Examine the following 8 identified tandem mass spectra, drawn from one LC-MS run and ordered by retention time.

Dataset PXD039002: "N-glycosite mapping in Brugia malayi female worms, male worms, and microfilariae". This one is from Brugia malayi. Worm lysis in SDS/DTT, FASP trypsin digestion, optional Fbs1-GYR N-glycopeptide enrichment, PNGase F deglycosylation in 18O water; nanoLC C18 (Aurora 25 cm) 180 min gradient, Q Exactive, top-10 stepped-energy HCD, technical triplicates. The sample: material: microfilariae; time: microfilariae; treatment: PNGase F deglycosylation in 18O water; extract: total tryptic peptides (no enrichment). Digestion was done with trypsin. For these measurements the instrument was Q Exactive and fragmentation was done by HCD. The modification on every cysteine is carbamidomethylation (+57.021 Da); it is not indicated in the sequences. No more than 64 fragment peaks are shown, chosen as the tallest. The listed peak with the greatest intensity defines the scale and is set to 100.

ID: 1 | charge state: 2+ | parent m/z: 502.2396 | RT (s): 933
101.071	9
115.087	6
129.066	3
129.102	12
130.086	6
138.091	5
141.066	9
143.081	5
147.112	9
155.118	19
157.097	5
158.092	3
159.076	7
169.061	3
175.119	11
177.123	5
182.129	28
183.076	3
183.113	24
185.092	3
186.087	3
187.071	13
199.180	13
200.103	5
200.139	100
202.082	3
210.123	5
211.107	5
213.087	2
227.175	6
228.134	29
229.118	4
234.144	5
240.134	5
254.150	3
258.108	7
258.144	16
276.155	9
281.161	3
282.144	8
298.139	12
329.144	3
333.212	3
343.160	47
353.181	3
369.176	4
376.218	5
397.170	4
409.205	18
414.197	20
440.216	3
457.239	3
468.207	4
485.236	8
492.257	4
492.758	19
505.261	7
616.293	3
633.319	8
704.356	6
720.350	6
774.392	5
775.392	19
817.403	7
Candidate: ADPSNADVSK
ID confidence: 90%
PTMs: none
Theoretical neutral mass: 1002.4618 Da
Order not fixed by the main ion series: A1-D2, N5-D7
Peaks accounted for:
129.102: y1-H2O
130.086: y1-NH3
147.112: y1
159.076: a2
169.061: b2-H2O
187.071: b2
234.144: y2
333.212: y3
409.205: y8++
616.293: y6-NH3
633.319: y6
720.350: y7
817.403: y8

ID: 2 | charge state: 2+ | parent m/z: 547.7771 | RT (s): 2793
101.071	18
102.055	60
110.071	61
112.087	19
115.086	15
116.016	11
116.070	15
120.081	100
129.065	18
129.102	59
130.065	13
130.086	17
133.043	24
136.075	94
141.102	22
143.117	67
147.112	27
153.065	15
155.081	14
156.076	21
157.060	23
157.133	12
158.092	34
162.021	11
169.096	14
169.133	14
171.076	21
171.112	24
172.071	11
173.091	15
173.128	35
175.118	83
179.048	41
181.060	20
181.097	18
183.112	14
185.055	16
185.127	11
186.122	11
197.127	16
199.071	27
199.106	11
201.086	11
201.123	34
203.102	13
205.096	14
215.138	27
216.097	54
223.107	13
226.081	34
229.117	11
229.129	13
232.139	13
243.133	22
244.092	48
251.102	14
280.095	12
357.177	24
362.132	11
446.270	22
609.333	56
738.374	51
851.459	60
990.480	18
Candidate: NELEYSIAR
ID confidence: 99%
PTMs: none
Theoretical neutral mass: 1093.5404 Da
Source protein: NADH dehydrogenase [ubiquinone] 1 alpha subcomplex subunit 10, mitochondrial (bma-nuo-4, A0A0H5SNW0)
Order not fixed by the main ion series: N1-E2, S6-A8
Peaks accounted for:
102.055: immonium E
112.087: immonium R-NH3
136.075: immonium Y
158.092: y1-NH3
175.118: y1
216.097: a2
226.081: b2-H2O
229.129: y2-NH3
244.092: b2
357.177: b3
446.270: y4
609.333: y5
738.374: y6
851.459: y7

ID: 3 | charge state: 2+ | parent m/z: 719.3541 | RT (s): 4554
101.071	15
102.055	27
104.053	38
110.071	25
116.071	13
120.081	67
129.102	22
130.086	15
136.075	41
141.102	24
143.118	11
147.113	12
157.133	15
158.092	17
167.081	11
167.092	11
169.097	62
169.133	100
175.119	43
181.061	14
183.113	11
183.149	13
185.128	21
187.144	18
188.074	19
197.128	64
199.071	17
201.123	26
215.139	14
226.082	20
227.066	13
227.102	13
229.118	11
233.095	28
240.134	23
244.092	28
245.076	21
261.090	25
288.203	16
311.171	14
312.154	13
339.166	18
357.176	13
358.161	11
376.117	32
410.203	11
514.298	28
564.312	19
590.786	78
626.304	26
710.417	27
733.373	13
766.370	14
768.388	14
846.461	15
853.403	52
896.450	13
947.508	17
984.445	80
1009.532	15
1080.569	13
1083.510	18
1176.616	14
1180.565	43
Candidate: VSAPVMSSDELFR
ID confidence: 99%
PTMs: none
Theoretical neutral mass: 1436.6970 Da
Source protein: Secretory carrier-associated membrane protein (Bma-scm-1, A0A0I9N795)
Order not fixed by the main ion series: V1-S2, S8-D9, E10-F12
Peaks accounted for:
102.055: immonium E
104.053: immonium M
120.081: immonium F
158.092: y1-NH3
169.097: b2-H2O
175.119: y1
240.134: b3-H2O
358.161: DEL internal
564.312: y4
590.786: y10++
626.304: y11++
766.370: y6
853.403: y7
984.445: y8
1083.510: y9
1180.565: y10
Probably co-isolated: ENLALQLESTYR, 2+, precursor 718.88. Ions: b2 244.092, b3 357.176, y6 768.388, y7 896.450, y8 1009.532, y9 1080.569

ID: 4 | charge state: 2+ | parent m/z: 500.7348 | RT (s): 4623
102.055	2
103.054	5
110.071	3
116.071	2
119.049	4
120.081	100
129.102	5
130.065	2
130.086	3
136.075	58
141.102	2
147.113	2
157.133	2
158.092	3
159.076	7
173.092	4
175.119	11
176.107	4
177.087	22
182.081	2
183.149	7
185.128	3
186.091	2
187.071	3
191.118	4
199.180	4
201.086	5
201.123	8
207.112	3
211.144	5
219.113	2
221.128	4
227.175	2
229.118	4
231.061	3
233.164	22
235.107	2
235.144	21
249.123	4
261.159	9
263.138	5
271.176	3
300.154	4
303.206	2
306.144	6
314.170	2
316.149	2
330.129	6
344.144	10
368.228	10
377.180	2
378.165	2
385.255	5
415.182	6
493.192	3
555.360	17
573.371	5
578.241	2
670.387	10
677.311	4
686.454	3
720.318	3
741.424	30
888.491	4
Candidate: YVDDLAFTG
ID confidence: 98%
PTMs: none
Theoretical neutral mass: 999.4549 Da
Source protein: Complex III subunit 9 (Bm1061, A0A0K0INV2)
Order not fixed by the main ion series: Y1-V2, L5-A6, T8-G9
Peaks accounted for:
120.081: immonium F
136.075: immonium Y
157.133: LA-CO internal
159.076: y2-H2O
177.087: y2
185.128: LA internal
191.118: AF-CO internal
201.123: DL-CO internal
219.113: AF internal
221.128: FT-CO internal
229.118: DL internal
231.061: DD internal
235.144: a2
249.123: FT internal
263.138: b2
300.154: DLA internal
306.144: y3-H2O
330.129: VDD internal
344.144: DDL internal
377.180: y4-H2O
378.165: b3
415.182: DDLA internal
493.192: b4
677.311: b6
720.318: y7-H2O

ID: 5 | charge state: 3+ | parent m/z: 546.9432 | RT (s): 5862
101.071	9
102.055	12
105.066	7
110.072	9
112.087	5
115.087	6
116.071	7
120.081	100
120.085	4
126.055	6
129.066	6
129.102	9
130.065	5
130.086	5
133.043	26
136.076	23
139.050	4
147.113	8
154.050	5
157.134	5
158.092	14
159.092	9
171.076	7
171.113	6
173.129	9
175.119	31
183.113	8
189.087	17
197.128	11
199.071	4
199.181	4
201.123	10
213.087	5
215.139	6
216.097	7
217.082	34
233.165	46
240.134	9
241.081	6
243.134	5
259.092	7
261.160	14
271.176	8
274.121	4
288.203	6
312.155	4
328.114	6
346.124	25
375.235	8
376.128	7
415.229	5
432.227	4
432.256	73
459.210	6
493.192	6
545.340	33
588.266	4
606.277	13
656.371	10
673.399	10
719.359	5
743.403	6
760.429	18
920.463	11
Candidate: FISEEICSQLGSLR
ID confidence: 99%
PTMs: only the fixed ones
Theoretical neutral mass: 1637.8083 Da
Source protein: BMA-SPP-10 (bma-spp-10, A0A1U7F3L5)
Order not fixed by the main ion series: F1-I2, S3-E5
Peaks accounted for:
101.071: immonium Q
102.055: immonium E
112.087: immonium R-NH3
120.081: immonium F
133.043: immonium C(cam)
158.092: y1-NH3
171.113: LG internal
173.129: IS-CO internal
175.119: y1
183.113: IS-H2O internal
189.087: SE-CO internal
199.071: SE-H2O internal
201.123: IS internal
215.139: EI-CO internal
216.097: SQ internal
217.082: SE internal
233.165: a2
241.081: EE-H2O internal
243.134: EI internal
259.092: EE internal
261.160: b2
271.176: y2-NH3
274.121: IC internal
288.203: y2
328.114: SEE-H2O internal
346.124: SEE internal
375.235: y3
376.128: CSQ internal
415.229: y4-NH3
432.256: y4
459.210: ISEE internal
545.340: y5
588.266: b5-H2O
606.277: b5
656.371: y6-NH3
673.399: y6
719.359: b6
743.403: y7-NH3
760.429: y7
920.463: y8

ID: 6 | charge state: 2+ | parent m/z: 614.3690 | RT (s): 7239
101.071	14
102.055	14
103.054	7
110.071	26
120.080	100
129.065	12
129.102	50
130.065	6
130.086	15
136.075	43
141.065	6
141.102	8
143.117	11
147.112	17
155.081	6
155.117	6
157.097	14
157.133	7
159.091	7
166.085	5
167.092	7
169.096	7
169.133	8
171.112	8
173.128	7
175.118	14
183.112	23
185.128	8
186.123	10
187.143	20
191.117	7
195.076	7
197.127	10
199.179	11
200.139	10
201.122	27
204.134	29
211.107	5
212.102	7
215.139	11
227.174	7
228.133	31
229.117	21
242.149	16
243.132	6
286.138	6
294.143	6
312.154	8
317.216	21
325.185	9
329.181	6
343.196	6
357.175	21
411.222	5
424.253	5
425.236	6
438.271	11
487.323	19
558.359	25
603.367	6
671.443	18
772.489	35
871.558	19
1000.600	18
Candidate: AGVEVTIAGLLGK
ID confidence: 99%
PTMs: none
Theoretical neutral mass: 1226.7234 Da
Source protein: D-lactate dehydratase (Bm1804, A0A0H5S602)
Order not fixed by the main ion series: A1-G2, G9-L10
Peaks accounted for:
101.071: a2
102.055: immonium E
129.065: b2
129.102: y1-H2O
130.086: y1-NH3
147.112: y1
186.123: y2-H2O
200.139: a3
204.134: y2
228.133: b3
242.149: IAG internal
286.138: GVE internal
317.216: y3
329.181: a4
343.196: TIAG internal
357.175: b4
487.323: y5
558.359: y6
671.443: y7
772.489: y8
871.558: y9
1000.600: y10

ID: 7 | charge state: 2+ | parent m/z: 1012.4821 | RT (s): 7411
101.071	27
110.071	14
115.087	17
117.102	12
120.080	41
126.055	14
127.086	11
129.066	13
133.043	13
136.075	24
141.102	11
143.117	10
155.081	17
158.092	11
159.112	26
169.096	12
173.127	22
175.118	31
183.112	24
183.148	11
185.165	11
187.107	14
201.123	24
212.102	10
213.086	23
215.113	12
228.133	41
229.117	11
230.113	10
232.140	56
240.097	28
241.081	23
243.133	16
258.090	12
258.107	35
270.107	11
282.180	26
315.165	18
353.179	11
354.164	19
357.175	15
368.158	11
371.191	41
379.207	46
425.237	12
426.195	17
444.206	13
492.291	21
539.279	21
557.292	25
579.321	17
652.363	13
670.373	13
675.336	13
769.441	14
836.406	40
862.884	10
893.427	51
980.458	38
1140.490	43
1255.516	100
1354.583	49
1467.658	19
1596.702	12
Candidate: LSVQELVDCSGPCSLFGR
ID confidence: 99%
PTMs: only the fixed ones
Theoretical neutral mass: 2022.9503 Da
Order not fixed by the main ion series: L1-S2, P12-C13
Peaks accounted for:
101.071: immonium Q
120.080: immonium F
127.086: GP-CO internal
133.043: immonium C(cam)
155.081: GP internal
158.092: y1-NH3
159.112: SV-CO internal
169.096: SV-H2O internal
173.127: a2
175.118: y1
183.112: b2-H2O
187.107: SV internal
201.123: b2
215.113: y2-NH3
228.133: VQ internal
230.113: QE-CO internal
232.140: y2
240.097: QE-H2O internal
243.133: EL internal
258.090: PC internal
258.107: QE internal
282.180: b3-H2O
315.165: SVQ internal
353.179: QEL-H2O internal
357.175: VQE internal
371.191: QEL internal
379.207: y3
444.206: SVQE internal
492.291: y4
539.279: b5-H2O
557.292: b5
579.321: y5
652.363: b6-H2O
670.373: b6
769.441: b7
836.406: y7
862.884: y15++
893.427: y8
980.458: y9
1140.490: y10
1255.516: y11
1354.583: y12
1467.658: y13
1596.702: y14

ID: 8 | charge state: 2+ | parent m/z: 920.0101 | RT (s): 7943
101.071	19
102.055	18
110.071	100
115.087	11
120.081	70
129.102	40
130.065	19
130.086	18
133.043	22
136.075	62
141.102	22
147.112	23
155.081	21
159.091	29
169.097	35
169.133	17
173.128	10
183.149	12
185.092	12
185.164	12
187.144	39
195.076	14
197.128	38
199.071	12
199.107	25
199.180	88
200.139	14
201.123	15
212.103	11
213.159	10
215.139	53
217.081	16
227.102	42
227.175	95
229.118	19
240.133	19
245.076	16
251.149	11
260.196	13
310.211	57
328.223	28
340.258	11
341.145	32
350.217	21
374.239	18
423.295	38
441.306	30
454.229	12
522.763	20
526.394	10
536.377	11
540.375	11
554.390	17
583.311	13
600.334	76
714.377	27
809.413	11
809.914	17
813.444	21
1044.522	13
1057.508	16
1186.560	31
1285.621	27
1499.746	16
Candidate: LLITLVEDEVNPENLK
ID confidence: 99%
PTMs: none
Theoretical neutral mass: 1838.0037 Da
Source protein: 26S proteasome non-ATPase regulatory subunit 2 (bma-rpn-1, A0A0J9XN76)
Order not fixed by the main ion series: D8-E9, P12-E13
Peaks accounted for:
102.055: immonium E
129.102: y1-H2O
130.086: y1-NH3
147.112: y1
199.180: a2
227.175: b2
260.196: y2
310.211: LIT-H2O internal
328.223: LIT internal
340.258: b3
341.145: NPE internal
374.239: y3
423.295: b4-H2O
441.306: b4
454.229: PENL internal
526.394: a5
536.377: b5-H2O
554.390: b5
583.311: y5-NH3
600.334: y5
714.377: y6
813.444: y7
1057.508: y9
1186.560: y10
1285.621: y11
1499.746: y13